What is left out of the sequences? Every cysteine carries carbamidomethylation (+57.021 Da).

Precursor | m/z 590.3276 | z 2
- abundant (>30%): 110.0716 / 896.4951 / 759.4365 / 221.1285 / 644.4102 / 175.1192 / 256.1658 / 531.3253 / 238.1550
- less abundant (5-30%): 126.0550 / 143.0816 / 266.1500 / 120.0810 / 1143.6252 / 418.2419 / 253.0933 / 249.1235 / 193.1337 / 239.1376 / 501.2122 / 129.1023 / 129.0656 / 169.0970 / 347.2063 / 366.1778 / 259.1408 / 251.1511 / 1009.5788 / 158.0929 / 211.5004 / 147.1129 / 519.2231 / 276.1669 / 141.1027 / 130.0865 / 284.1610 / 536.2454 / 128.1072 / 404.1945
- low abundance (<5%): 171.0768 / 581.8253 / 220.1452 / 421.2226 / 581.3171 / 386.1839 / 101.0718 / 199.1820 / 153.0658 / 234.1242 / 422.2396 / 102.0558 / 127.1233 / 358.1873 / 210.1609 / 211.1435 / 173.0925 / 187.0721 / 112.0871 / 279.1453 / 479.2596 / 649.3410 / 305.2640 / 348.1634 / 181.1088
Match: [Acetyl]-QLHDILAATR, likely, 65% / none of these, long shot, 35%
Precursor neutral mass: 1178.641 Da
Identified fragments:
y1: 175.1192
y2: 276.1669
y3: 347.2063
y4: 418.2419
y5: 531.3253
y6: 644.4102
y7: 759.4365
y8: 896.4951
y9: 1009.5788
b1: 171.0768
b2: 284.1610
b3: 421.2226
b4: 536.2454
y1-NH3: 158.0929
y2-NH3: 259.1408
b2-H2O: 266.1500
b3-NH3: 404.1945
b4-NH3: 519.2231
a1: 143.0816
a2: 256.1658
internal AT: 173.0925
internal LH: 251.1511
internal HD: 253.0933
internal LHD: 366.1778
internal LHDI: 479.2596
imm Q: 101.0718
imm H: 110.0716
imm R-NH3: 112.0871

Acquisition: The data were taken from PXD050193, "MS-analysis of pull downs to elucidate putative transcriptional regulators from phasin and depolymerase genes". organism=Cupriavidus necator H16. The sample: strain: Re2058/pCB113 (derived from H16); material: promoter pull-down eluate from crude protein extract; medium: mineral salts medium with canola oil and urea; treatment: promoter DNA pull-down. For digestion, trypsin was used. For these measurements the instrument was Q Exactive HF. Note that fragments of known charge are reported as if singly charged.